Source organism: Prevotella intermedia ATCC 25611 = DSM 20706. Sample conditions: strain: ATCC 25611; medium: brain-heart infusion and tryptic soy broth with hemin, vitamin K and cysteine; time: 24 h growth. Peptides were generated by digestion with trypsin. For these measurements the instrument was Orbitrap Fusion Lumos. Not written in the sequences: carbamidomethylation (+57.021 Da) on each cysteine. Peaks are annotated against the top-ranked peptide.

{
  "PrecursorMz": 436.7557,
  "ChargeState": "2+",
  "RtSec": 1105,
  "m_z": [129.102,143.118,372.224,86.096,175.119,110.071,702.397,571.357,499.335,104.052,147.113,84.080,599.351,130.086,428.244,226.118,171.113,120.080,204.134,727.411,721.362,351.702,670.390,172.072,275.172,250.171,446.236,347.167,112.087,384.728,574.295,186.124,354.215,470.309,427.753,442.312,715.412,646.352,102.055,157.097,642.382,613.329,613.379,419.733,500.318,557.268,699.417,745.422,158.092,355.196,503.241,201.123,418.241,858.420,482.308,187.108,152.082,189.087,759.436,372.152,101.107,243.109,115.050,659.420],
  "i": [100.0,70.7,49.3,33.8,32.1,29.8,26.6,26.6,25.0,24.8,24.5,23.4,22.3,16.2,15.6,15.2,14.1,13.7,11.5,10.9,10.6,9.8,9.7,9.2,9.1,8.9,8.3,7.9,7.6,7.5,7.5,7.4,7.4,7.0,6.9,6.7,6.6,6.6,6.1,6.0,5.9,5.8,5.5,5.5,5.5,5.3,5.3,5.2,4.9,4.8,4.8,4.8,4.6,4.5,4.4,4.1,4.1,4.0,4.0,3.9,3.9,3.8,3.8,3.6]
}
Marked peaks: 84.080 = immonium K-17, 86.096 = immonium L/I, 101.107 = immonium K, 104.052 = immonium M, 129.102 = y1-18, 130.086 = y1-17, 143.118 = a2, 147.113 = y1, 171.113 = b2, 275.172 = y2, 351.702 = y6^2+, 354.215 = y3-18, 355.196 = y3-17, 372.224 = y3, 427.753 = prec-18^2+, 428.244 = prec-17^2+, 482.308 = y4-18, 500.318 = y4, 571.357 = y5, 702.397 = y6
Top hit: GLMAKPQK [almost certain]
PTMs: none | Chemical formula: C38H69N11O10S | Mass error: +2.2 ppm | Bonds covered: 6 of 7 | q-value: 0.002 | Taxon: Prevotella intermedia | Observed mass: 871.497 Da
Likely also present: RTLVEAGK (2+, m/z 437.26): 204.134 = y2, 470.309 = b4, 599.351 = b5, 670.390 = b6, 727.411 = b7